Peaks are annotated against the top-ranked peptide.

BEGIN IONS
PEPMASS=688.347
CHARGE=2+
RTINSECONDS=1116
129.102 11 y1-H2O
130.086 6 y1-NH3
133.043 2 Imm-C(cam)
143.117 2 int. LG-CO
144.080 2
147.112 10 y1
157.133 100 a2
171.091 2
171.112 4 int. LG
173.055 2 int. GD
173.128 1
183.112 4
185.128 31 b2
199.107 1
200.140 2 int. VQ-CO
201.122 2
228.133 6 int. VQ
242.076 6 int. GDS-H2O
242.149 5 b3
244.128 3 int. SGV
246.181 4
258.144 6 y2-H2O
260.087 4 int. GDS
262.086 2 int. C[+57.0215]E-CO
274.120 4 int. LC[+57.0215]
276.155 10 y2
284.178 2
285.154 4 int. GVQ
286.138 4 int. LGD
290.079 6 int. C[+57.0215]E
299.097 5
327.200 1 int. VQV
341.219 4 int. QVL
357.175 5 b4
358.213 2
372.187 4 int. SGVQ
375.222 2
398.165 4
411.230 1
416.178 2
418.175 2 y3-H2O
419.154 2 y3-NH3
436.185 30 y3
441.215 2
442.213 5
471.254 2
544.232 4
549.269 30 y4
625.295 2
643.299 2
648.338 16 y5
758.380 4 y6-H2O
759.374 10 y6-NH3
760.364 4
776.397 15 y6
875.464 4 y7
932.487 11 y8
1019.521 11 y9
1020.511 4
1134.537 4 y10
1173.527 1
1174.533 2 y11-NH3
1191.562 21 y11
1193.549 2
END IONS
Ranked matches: {"ALGDSGVQVLC[+57.0215]EK": "confident, 99%"}
Modified residues: carbamidomethylation on C11
Monoisotopic mass: 1374.6813 Da
Intensity explained: 87%
Bond coverage: 11 of 12
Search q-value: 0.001
Precursor neutral mass: 1374.679 Da
Order not fixed by the main ion series: A1-L2

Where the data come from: The sample under study is from Mus musculus. Proteins were proteolysed with trypsin. How were the spectra acquired? On Q Exactive HF, using HCD.